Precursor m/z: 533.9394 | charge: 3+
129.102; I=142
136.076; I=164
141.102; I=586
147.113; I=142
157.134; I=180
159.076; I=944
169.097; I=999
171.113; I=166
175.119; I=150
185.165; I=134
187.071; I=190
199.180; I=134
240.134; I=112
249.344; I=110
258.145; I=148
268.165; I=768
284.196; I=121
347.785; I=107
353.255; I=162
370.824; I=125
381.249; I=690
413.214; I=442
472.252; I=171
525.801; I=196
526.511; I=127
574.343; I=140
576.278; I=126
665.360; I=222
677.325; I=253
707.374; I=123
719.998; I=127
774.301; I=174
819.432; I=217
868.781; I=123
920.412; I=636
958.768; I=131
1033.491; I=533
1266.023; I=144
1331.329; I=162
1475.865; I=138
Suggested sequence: DAPAVLIDQTYHEK
Confidence: confident, 99%
Molecular formula: C71H110N18O24; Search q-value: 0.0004; Source protein: NADH-quinone oxidoreductase subunit E (THSYN_24455, A0A2K8UDX1); Residues: 148-161; Neutral mass: 1598.796 Da; Order not shown by the fragments: D1-A2, P3-L6, D8-Q9, H12-E13
Fragment matches: 159.076 (a2) | 268.165 (int(PAV)) | 381.249 (int(PAVL)) | 920.412 (y7) | 1033.491 (y8) | 413.214 (y3) | 677.325 (y5) | 187.071 (b2) | 136.076 (Y immonium) | 258.145 (y2-H2O) | 129.102 (y1-H2O) | 147.113 (y1) | 576.278 (y4) | 707.374 (y12^2+) | 284.196 (int(AVL)) | 240.134 (int(APA))

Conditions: Origin (species): Candidatus Thiodictyon syntrophicum str. Cad16. Recorded for this sample: strain: Cad16T; genome: GCA_002813775.1; material: cells from in situ dialysis bag culture; medium: autotrophic Pfennig's medium II; setting: Lake Cadagno chemocline, in situ. The digestion used trypsin. Note that the data were acquired on Q Exactive with HCD fragmentation.